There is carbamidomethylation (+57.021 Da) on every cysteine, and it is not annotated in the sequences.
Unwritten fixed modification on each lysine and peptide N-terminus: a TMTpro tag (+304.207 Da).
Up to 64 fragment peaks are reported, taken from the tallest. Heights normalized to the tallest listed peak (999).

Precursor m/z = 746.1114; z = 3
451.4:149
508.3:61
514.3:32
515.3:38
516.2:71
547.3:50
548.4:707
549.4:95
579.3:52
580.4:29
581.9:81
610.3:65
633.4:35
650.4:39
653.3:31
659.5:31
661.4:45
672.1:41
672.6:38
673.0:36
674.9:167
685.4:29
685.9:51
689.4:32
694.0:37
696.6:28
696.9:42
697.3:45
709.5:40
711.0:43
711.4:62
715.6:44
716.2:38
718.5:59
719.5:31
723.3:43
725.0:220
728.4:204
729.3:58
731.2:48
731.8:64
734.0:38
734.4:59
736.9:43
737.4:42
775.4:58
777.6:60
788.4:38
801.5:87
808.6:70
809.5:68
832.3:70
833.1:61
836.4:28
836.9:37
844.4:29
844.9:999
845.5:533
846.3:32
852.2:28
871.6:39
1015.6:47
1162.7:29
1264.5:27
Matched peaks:
* 451.4 = y1 +K
* 548.4 = y2 +P
* 661.4 = y3 +L
* 1015.6 = b6
* 1162.7 = b7 +F
* 581.9 = b7++
* 674.9 = b9++ +GE
* 844.9 = b12++ +LNL
* 549.4 = y2 isotope
Proposed sequence: QLQEVLFGELNLPK (very strong)
Explained intensity: 41%
Source protein: DNA polymerase I (polA, A0A291Q672)
Residues: 569-582
Observed mass: 2235.312 Da

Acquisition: The analysed material came from Streptomyces formicae. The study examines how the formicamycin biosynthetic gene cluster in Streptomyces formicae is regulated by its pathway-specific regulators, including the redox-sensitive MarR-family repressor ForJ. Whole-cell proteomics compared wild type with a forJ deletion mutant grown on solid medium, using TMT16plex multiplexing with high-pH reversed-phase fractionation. Experimental condition: material: whole-cell biomass; medium: SFM agar; time: 5 days growth. Peptides were generated by digestion with trypsin. Acquisition details: instrument Orbitrap Eclipse, fragmentation CID. The fragment scans are low resolution (about ±0.5 m/z).